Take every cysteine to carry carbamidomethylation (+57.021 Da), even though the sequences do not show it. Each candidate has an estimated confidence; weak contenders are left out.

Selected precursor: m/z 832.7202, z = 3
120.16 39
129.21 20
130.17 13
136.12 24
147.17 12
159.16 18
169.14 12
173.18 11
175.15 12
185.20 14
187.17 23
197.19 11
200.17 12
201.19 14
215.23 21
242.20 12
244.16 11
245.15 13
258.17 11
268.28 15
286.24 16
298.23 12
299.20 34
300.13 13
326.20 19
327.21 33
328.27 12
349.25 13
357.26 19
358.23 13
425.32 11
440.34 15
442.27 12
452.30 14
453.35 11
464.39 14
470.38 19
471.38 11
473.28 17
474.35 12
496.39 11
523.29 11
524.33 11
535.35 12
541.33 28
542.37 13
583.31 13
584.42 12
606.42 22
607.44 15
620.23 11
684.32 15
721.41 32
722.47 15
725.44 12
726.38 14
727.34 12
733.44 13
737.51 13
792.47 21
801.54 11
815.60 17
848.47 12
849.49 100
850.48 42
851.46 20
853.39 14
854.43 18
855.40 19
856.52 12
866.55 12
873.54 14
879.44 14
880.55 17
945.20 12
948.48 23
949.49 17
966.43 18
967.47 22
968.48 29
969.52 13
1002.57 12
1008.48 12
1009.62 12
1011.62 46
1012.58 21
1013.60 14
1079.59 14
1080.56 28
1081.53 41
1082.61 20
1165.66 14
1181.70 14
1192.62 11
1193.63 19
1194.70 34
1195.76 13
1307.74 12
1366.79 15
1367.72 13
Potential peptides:
  YYLTPVEFFSGDEVGADAADTTK: 0.99
Modified residues: none; Error: +0.3 ppm; Matched intensity: 34%; Bonds covered: 15 of 22; Source protein: Uncharacterized protein (A0A913X4C4); Position in protein: 505-527; Observed mass: 2495.139 Da; Residues the ladder does not order: P5-V6, F8-G11, D12-E13
Peak annotations: 120.16: imm. F; 129.21: y1-H2O; 136.12: imm. Y; 147.17: y1; 299.20: a2; 327.21: b2; 349.25: y3; 440.34: b3; 464.39: y4; 523.29: b4-H2O; 535.35: y5; 541.33: b4; 542.37: b4 isotope; 606.42: y6; 721.41: y7; 722.47: y7 isotope; 737.51: b6; 792.47: y8; 848.47: b7-H2O; 849.49: y9; 850.48: y9 isotope; 866.55: b7; 880.55: y17 2+; 948.48: y10; 949.49: y10 isotope; 1192.62: y12

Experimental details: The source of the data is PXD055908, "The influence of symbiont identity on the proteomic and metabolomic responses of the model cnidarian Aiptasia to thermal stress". The sample is from Exaiptasia diaphana. The sample: material: host tissue fraction (symbionts removed). The protease here was trypsin. The measurements used Orbitrap Fusion Lumos as the mass spectrometer and HCD for fragmentation. Fragments were measured at unit resolution, so match them within 0.5 m/z.